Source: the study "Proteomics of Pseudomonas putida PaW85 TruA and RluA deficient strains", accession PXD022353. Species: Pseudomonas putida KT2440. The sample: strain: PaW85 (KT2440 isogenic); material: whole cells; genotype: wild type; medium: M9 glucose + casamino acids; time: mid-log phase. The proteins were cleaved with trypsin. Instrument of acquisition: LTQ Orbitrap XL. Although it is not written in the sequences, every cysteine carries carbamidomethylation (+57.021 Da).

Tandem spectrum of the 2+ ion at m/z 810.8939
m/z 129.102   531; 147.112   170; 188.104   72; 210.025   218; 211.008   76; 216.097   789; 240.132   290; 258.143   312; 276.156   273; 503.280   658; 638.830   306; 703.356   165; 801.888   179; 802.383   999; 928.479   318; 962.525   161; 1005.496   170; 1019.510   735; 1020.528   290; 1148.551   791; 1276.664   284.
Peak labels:
| m/z | ion |
|---|---|
| 147.112 | y1 |
| 276.156 | y2 |
| 503.280 | y5 |
| 1019.510 | y10 |
| 1148.551 | y11 |
| 1276.664 | y12 |
| 638.830 | y12^2+ |
| 703.356 | y13^2+ |
| 216.097 | b2 |
| 129.102 | y1-H2O |
| 258.143 | y2-H2O |
| 188.104 | a2 |
| 801.888 | p-H2O^2+ |
| 802.383 | p-NH3^2+ |
Ranking:
#1 NTEKEGSSWVGGIEK | secure, 99%
Modifications: none; Calculated mass: 1619.7791 Da; Precursor mass error: -3.6 ppm; Matched intensity: 80%; Bonds covered: 7 of 14; From protein: Polyhydroxyalkanoate granule-associated protein GA2 (PP_5007, Q88D21); Position in protein: 6-20; Observed mass: 1619.773 Da; Order taken from the database: N1-T2, G6-V10, G11-I13